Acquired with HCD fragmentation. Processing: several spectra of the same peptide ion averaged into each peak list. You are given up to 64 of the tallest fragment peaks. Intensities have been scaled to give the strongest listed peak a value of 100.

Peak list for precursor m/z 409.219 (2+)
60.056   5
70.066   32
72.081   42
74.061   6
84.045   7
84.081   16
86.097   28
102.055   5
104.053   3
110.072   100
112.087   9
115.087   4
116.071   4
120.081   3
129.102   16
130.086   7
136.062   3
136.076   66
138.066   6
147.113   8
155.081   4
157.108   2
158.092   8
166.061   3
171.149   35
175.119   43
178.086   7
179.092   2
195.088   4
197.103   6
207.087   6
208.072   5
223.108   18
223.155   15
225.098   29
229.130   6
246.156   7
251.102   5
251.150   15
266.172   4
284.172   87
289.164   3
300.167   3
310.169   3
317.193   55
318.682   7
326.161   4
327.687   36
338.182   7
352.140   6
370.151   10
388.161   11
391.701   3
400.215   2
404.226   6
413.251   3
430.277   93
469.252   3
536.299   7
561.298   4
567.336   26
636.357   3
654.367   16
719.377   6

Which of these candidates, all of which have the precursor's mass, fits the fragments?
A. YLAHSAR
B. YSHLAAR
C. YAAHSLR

B: YSHLAAR.

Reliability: secure
Fragment annotation: y1 = 175.119 | y2 = 246.156 | y3 = 317.193 | y4 = 430.277 | y5 = 567.336 | y5++ = 284.172 | y6 = 654.367 | y6++ = 327.687 | b2 = 251.102 | b3 = 388.161 | y1-H2O = 157.108 | y1-NH3 = 158.092 | y2-NH3 = 229.130 | y3-NH3 = 300.167 | y4-NH3 = 413.251 | y6-H2O = 636.357 | y6-H2O++ = 318.682 | b3-H2O = 370.151 | a2 = 223.108 | precursor-H2O++ = 400.215 | SH-CO internal = 197.103 | SH-H2O internal = 207.087 | HL-CO internal = 223.155 | SH internal = 225.098 | HL internal = 251.150 | SHL internal = 338.182 | immonium L/I = 86.097 | immonium H = 110.072 | immonium R-NH3 = 112.087 | immonium Y = 136.076